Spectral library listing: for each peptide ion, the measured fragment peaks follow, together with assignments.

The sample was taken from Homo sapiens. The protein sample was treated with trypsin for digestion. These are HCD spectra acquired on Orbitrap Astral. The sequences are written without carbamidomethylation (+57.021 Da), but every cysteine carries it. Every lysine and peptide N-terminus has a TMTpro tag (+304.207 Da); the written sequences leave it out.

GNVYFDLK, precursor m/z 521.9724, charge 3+
m/z 119.0489 intensidad 5
m/z 120.0803 intensidad 66 <F immonium>
m/z 136.0752 intensidad 99 <Y immonium>
m/z 201.1233 intensidad 13
m/z 230.1714 intensidad 10
m/z 233.1801 intensidad 5
m/z 263.1018 intensidad 7 <internal-FD>
m/z 265.6648 intensidad 7
m/z 305.2135 intensidad 14 <intact tag>
m/z 362.2359 intensidad 25 <b1+>
m/z 405.2802 intensidad 7
m/z 407.2106 intensidad 5
m/z 408.2752 intensidad 5
m/z 431.2567 intensidad 12
m/z 451.3193 intensidad 52 <y1+>
m/z 472.2999 intensidad 6
m/z 476.2770 intensidad 77 <b2+>
m/z 494.2704 intensidad 82
m/z 507.7809 intensidad 6
m/z 547.3522 intensidad 27 <a3+>
m/z 564.4008 intensidad 22 <y2+>
m/z 575.3445 intensidad 100 <b3+>
m/z 580.2883 intensidad 6
m/z 589.0880 intensidad 6
m/z 648.0132 intensidad 8
m/z 679.4279 intensidad 21 <y3+>
m/z 683.8827 intensidad 18
m/z 691.7151 intensidad 7
m/z 700.3113 intensidad 10
m/z 710.4120 intensidad 7 <a4+>
m/z 727.8965 intensidad 6
m/z 738.4087 intensidad 46 <b4+>
m/z 742.4264 intensidad 9
m/z 751.8853 intensidad 8
m/z 755.1523 intensidad 12
m/z 762.4259 intensidad 5
m/z 777.0932 intensidad 7
m/z 826.4976 intensidad 10 <y4+>
m/z 962.5406 intensidad 5
m/z 1000.5052 intensidad 25 <b6+>
Confidence: high, 99%

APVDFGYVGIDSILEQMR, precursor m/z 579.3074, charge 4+
m/z 120.0806 intensidad 100 <F immonium>
m/z 136.0752 intensidad 58 <Y immonium>
m/z 143.1182 intensidad 19
m/z 175.1176 intensidad 13 <y1+>
m/z 193.0978 intensidad 19
m/z 229.1166 intensidad 9 <internal-ID>
m/z 231.0811 intensidad 9
m/z 235.1443 intensidad 17
m/z 286.1382 intensidad 10 <internal-GID>
m/z 312.1544 intensidad 12 <internal-PVD>
m/z 348.2618 intensidad 11 <a1+>
m/z 361.2476 intensidad 17
m/z 376.2528 intensidad 49 <b1+>
m/z 385.2061 intensidad 11 <internal-VGID>
m/z 417.1907 intensidad 9 <y3-NH3+>
m/z 417.8784 intensidad 13
m/z 446.7495 intensidad 9
m/z 562.3527 intensidad 17
m/z 563.2580 intensidad 46 <y4+>
m/z 596.8140 intensidad 8
m/z 676.3428 intensidad 63 <y5+>
m/z 687.4053 intensidad 69 <b4+>
m/z 688.3981 intensidad 28
m/z 743.3333 intensidad 11
m/z 747.8501 intensidad 9
m/z 786.9263 intensidad 18
m/z 789.4696 intensidad 13
m/z 790.4574 intensidad 30
m/z 830.0863 intensidad 12
m/z 834.4633 intensidad 10 <b5+>
m/z 854.9459 intensidad 11
m/z 876.4670 intensidad 8 <y7+>
m/z 888.5248 intensidad 11
m/z 891.4877 intensidad 42 <b6+>
m/z 967.0043 intensidad 12
m/z 991.4941 intensidad 27 <y8+>
m/z 1064.5768 intensidad 9
m/z 1090.4805 intensidad 26
m/z 1161.5989 intensidad 13 <y10+>
m/z 1180.2219 intensidad 23
Confidence: high, 99%

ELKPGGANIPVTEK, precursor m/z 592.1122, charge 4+
m/z 110.0709 intensidad 73
m/z 120.0811 intensidad 19
m/z 197.1276 intensidad 30
m/z 305.2136 intensidad 22 <intact tag>
m/z 354.1541 intensidad 24
m/z 355.1632 intensidad 22
m/z 397.1817 intensidad 20 <internal-PGGAN>
m/z 422.9094 intensidad 23
m/z 435.7406 intensidad 25
m/z 439.2657 intensidad 28 <y5++>
m/z 451.3203 intensidad 50 <y1+>
m/z 489.8204 intensidad 23
m/z 490.3220 intensidad 91 <b3++>
m/z 505.2670 intensidad 37
m/z 505.5487 intensidad 32
m/z 516.2574 intensidad 40
m/z 580.3637 intensidad 19 <y2+>
m/z 595.8798 intensidad 22 <b6++>
m/z 620.0039 intensidad 38
m/z 631.3944 intensidad 34 <b7++>
m/z 631.8942 intensidad 37 <b7++ isotope>
m/z 649.7124 intensidad 31
m/z 665.0344 intensidad 46
m/z 681.4056 intensidad 98 <y3+>
m/z 688.4133 intensidad 69 <b8++>
m/z 690.3403 intensidad 19
m/z 690.4279 intensidad 100
m/z 704.8637 intensidad 23
m/z 725.3860 intensidad 32
m/z 729.7109 intensidad 22
m/z 731.4604 intensidad 20
m/z 744.9556 intensidad 20 <b9++>
m/z 771.3942 intensidad 25
m/z 780.4725 intensidad 21 <y4+>
m/z 793.4785 intensidad 25 <b10++>
m/z 819.5031 intensidad 23
m/z 821.4321 intensidad 22
m/z 877.5275 intensidad 44 <y5+>
m/z 890.3724 intensidad 36
m/z 900.2225 intensidad 29
Confidence: high, 99%

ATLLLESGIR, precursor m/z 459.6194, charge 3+
m/z 175.1197 intensidad 32 <y1+>
m/z 305.2131 intensidad 21 <intact tag>
m/z 376.2510 intensidad 37 <b1+>
m/z 418.2979 intensidad 42
m/z 432.2546 intensidad 83 <y4+>
m/z 451.3189 intensidad 17
m/z 477.3007 intensidad 73 <b2+>
m/z 502.6595 intensidad 23
m/z 543.2878 intensidad 24 <y5-H2O+>
m/z 561.2948 intensidad 39 <y5+>
m/z 565.5372 intensidad 19
m/z 572.3753 intensidad 17 <b3-H2O+>
m/z 578.0513 intensidad 28
m/z 579.0179 intensidad 29
m/z 590.3838 intensidad 94 <b3+>
m/z 637.7053 intensidad 17
m/z 644.6140 intensidad 24
m/z 646.3687 intensidad 41
m/z 652.7835 intensidad 42
m/z 674.3797 intensidad 31 <y6+>
m/z 674.6730 intensidad 55
m/z 674.7534 intensidad 100
m/z 674.9537 intensidad 56
m/z 678.0615 intensidad 38
m/z 682.8570 intensidad 20
m/z 695.0520 intensidad 31
m/z 703.4678 intensidad 54 <b4+>
m/z 719.3867 intensidad 30
m/z 732.9820 intensidad 40
m/z 762.6375 intensidad 19
m/z 769.5668 intensidad 50
m/z 789.7669 intensidad 24
m/z 792.8978 intensidad 23
m/z 816.5479 intensidad 31 <b5+>
m/z 818.4717 intensidad 52
m/z 844.2117 intensidad 26
m/z 896.8102 intensidad 20
m/z 920.4777 intensidad 37
m/z 971.8734 intensidad 18
m/z 1141.5881 intensidad 22
Confidence: high, 99%